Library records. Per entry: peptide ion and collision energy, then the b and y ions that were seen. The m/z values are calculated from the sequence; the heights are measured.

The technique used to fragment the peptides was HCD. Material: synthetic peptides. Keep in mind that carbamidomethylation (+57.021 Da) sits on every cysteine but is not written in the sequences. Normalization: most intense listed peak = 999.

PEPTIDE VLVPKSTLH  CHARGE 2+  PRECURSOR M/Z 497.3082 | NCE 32
156.077 ... 280 "y1"
213.160 ... 919 "b2"
269.161 ... 70 "y2"
312.228 ... 50 "b3"
341.698 ... 410 "y6^2+"
370.208 ... 50 "y3"
391.232 ... 120 "y7^2+"
447.774 ... 30 "y8^2+"
457.241 ... 140 "y4"
585.336 ... 100 "y5"
682.388 ... 999 "y6"
781.457 ... 190 "y7"
838.540 ... 30 "b8"
894.541 ... 30 "y8"

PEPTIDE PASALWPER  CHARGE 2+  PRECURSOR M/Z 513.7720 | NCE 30
169.097 ... 430 "b2"
175.119 ... 100 "y1"
256.129 ... 180 "b3"
327.166 ... 190 "b4"
401.214 ... 380 "y3"
440.250 ... 120 "b5"
587.294 ... 519 "y4"
626.330 ... 40 "b6"
700.378 ... 340 "y5"
771.415 ... 210 "y6"
858.447 ... 999 "y7"
929.484 ... 529 "y8"

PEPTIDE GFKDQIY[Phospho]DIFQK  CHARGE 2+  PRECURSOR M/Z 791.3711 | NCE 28
147.113 ... 260 "y1"
205.097 ... 30 "b2"
275.171 ... 270 "y2"
333.192 ... 70 "b3"
422.240 ... 450 "y3"
448.219 ... 350 "b4"
524.213 ... 50 "b8^2+"
535.324 ... 340 "y4"
576.278 ... 190 "b5"
580.755 ... 20 "b9^2+"
650.351 ... 130 "y5"
654.289 ... 50 "b10^2+"
689.326 ... 999 "y10^2+"
718.318 ... 20 "b11^2+"
762.860 ... 100 "y11^2+"
893.380 ... 519 "y6"
932.391 ... 100 "b7"
1006.465 ... 320 "y7"
1047.418 ... 360 "b8"
1134.523 ... 80 "y8"
1160.502 ... 350 "b9"
1249.550 ... 809 "y9"
1307.571 ... 260 "b10"
1377.645 ... 60 "y10"
1435.629 ... 130 "b11"